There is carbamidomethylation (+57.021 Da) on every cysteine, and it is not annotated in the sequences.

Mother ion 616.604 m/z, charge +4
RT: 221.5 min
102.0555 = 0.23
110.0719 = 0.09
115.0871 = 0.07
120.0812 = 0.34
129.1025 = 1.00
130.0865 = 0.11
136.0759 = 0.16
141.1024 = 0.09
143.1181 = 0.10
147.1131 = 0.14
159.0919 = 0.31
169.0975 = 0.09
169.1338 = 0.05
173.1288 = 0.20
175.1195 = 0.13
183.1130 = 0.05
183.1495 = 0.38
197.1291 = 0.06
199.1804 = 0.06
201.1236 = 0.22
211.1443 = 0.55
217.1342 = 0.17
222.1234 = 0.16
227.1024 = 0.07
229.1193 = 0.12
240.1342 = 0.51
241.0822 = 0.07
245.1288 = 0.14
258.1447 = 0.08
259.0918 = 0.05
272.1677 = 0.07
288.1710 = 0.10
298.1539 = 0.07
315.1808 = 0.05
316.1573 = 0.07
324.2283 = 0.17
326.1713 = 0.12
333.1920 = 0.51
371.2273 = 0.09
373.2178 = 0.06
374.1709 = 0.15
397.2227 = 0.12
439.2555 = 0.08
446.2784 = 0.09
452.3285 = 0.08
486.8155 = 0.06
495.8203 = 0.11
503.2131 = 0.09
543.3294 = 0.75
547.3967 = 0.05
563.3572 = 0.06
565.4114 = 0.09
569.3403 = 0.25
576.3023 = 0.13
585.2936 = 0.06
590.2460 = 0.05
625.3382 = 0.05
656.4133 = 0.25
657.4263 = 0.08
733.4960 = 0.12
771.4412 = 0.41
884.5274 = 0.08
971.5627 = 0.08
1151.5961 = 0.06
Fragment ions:
a1+ 102.0555
imm(F) 120.0812
y1-H2O+ 129.1025
y1-NH3+ 130.0865
y1+ 147.1131
imm(W) 159.0919
b3-H2O++ 169.0975
internal-SL-CO 173.1288
internal-SL-H2O 183.1130
internal-PL-CO 183.1495
internal-SL 201.1236
internal-PL 211.1443
internal-PF-CO 217.1342
internal-LD 229.1193
b2-H2O+ 240.1342
internal-EE-H2O 241.0822
internal-PF 245.1288
b2+ 258.1447
internal-EE 259.0918
y4++ 272.1677
y2-H2O+ 315.1808
internal-PLI 324.2283
internal-DLP 326.1713
y2+ 333.1920
internal-PFE 374.1709
internal-PLW 397.2227
internal-LDLP 439.2555
y3+ 446.2784
b9-H2O++ 486.8155
b9++ 495.8203
internal-PFEE 503.2131
y4+ 543.3294
b5-H2O+ 563.3572
internal-PLIKL 565.4114
internal-PFEES 590.2460
y5+ 656.4133
y6+ 771.4412
y7+ 884.5274
y8+ 971.5627
Best hit: EKPLIKLPAPFEESLDLPLWK
Confidence: very strong, 99%
Mods: none
Calculated monoisotopic mass: 2462.3825 Da
Protein: Protein mono-ADP-ribosyltransferase PARP14 (PARP14, Q460N5)
Position in protein: 312-332
Organism: Homo sapiens

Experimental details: Source organism: Homo sapiens. Interleukin 1-beta stimulated fibroblasts fractionated into nuclear proteins; bottom-up digestion, data-dependent LC-MS/MS on a Q Exactive Orbitrap, MaxQuant label-free quantification. Sample conditions: material: fibroblast cells; treatment: interleukin 1-beta; extract: nuclear protein fraction; method: data-dependent LC-MS/MS, Q Exactive, label-free. The digestion used trypsin. Fragmentation technique: HCD.